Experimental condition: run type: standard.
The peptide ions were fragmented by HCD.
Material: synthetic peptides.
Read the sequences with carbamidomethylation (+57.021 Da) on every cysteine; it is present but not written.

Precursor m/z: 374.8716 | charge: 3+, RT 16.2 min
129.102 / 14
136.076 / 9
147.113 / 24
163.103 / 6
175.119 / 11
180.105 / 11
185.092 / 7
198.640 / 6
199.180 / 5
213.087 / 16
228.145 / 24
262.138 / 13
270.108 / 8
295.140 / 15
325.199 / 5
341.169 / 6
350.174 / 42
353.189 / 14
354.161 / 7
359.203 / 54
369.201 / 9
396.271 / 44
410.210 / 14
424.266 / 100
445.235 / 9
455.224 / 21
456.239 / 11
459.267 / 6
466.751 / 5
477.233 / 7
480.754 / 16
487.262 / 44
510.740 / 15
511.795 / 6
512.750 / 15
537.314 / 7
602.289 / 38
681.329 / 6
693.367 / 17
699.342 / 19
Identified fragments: y1 (175.119); y3 (359.203); y3++ (180.105); y5 (487.262); y6 (602.289); y7 (699.342); y7++ (350.174); b2 (228.145); b3 (325.199); b3++ (163.103); b4 (424.266); b7 (693.367); y7-H2O (681.329); y7-H2O++ (341.169); a4 (396.271); PS internal (185.092); PD internal (213.087); PDG internal (270.108)
Putative IDs:
1. RAPVPDGAPSR (high)
Mods: none
Elemental formula: C47H79N17O15
Theoretical neutral mass: 1121.5942 Da
Error: -1.1 ppm
Precursor neutral mass: 1121.593 Da
Order taken from the database: R1-A2, P9-S10